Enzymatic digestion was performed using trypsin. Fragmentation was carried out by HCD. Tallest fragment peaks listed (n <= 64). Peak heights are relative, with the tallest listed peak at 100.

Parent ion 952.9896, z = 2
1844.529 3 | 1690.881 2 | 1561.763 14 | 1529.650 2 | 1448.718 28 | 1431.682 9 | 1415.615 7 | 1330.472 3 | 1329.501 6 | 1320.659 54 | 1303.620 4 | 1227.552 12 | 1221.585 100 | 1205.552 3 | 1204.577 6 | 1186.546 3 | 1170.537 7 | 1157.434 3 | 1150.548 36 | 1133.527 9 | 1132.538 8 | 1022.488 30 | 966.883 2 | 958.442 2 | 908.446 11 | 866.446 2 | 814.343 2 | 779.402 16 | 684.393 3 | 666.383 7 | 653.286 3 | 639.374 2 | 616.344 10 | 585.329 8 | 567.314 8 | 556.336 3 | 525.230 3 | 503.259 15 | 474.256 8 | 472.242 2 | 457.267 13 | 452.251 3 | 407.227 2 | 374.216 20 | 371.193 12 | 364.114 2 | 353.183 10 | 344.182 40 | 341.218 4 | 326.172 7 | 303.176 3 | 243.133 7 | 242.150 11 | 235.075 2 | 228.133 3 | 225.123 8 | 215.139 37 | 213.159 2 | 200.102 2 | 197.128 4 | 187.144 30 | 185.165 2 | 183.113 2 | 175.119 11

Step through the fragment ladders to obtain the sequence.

The 2+ precursor ion, m/z 952.9896, has neutral mass 1903.965 Da.

y series, reading in from the C-terminus, initial value water plus a proton (19.018):
y1 175.119: +156.101 = R
y2 303.176: +128.057 = Q
y3 374.216: +71.040 = A
y4 503.259: +129.043 = E
y5 616.344: +113.085 = L/I
y6 779.402: +163.058 = Y
y7 908.446: +129.044 = E
y8 1022.488: +114.042 = N
y9 1150.548: +128.060 = Q
y10 1221.585: +71.037 = A
y11 1320.659: +99.074 = V
y12 1448.718: +128.059 = Q
Step from the final y ion to the whole peptide (MH+): 456.25 = a gap that this step does not resolve

b series (read from the N-terminus; start 1.007, a proton):
b2 215.139: +214.132 = a gap that could be L/I + T
b3 344.182: +129.043 = E
b4 457.267: +113.085 = L/I
b5 585.329: +128.062 = Q
b6 684.393: +99.064 = V

Sequence with mass gaps: <gap 214.132>ELQVAQNEYLEAQR. L stands for leucine or isoleucine, which have the same mass.

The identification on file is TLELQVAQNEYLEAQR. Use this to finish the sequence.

214.132 = TL (calculated 214.132)
The whole peptide comes to 1903.964 Da, against 1903.965 measured.

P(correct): 99%
Assigned peaks: 175.119 is y1, 303.176 is y2, 374.216 is y3, 503.259 is y4, 616.344 is y5, 779.402 is y6, 908.446 is y7, 1022.488 is y8, 1150.548 is y9, 1221.585 is y10, 1320.659 is y11, 1448.718 is y12, 215.139 is b2, 344.182 is b3, 457.267 is b4, 585.329 is b5, 684.393 is b6, 1132.538 is y9-H2O, 1133.527 is y9-NH3, 1204.577 is y10-NH3, 1303.620 is y11-NH3, 1431.682 is y12-NH3, 197.128 is b2-H2O, 326.172 is b3-H2O, 567.314 is b5-H2O, 666.383 is b6-H2O, 187.144 is a2, 200.102 is int. AQ, 225.123 is int. LE-H2O, 228.133 is int. QV, 242.150 is int. LQ, 243.133 is int. LE, 341.218 is int. LQV, 353.183 is int. ELQ-H2O, 371.193 is int. ELQ